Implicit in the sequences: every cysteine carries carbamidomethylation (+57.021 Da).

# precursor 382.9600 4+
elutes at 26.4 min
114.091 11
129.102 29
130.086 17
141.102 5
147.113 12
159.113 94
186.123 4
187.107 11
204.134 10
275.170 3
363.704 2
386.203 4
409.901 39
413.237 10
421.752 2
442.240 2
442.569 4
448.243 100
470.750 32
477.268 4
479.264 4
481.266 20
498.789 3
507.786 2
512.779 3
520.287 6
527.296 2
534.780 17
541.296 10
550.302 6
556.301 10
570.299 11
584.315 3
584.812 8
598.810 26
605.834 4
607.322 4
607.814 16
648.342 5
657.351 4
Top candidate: SVDGRQIRVDQAGK
How sure: confident, 99%
PTMs: none
Formula: C62H109N23O22
Precursor mass error: -0.6 ppm
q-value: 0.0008
From protein: Cold-inducible RNA-binding protein (CIRBP, Q14011)
Position in protein: 71-84
Taxon: Homo sapiens
Ion assignments: 147.113 is y1; 204.134 is y2; 275.170 is y3; 507.786 is y9++; 409.901 is y11+++; 448.243 is y12+++; 481.266 is y13+++; 187.107 is b2; 442.569 is b12+++; 129.102 is y1-H2O; 130.086 is y1-NH3; 186.123 is y2-H2O; 386.203 is y4-NH3; 605.834 is y11-NH3++; 159.113 is a2

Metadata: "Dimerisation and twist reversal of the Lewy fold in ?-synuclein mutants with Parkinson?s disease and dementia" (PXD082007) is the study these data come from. Organism: Homo sapiens. The sample: material: brain; extract: sarkosyl-insoluble fraction; method: label-free LC-MS/MS, Q Exactive Plus. Peptides were generated by digestion with trypsin. The data were collected using HCD fragmentation.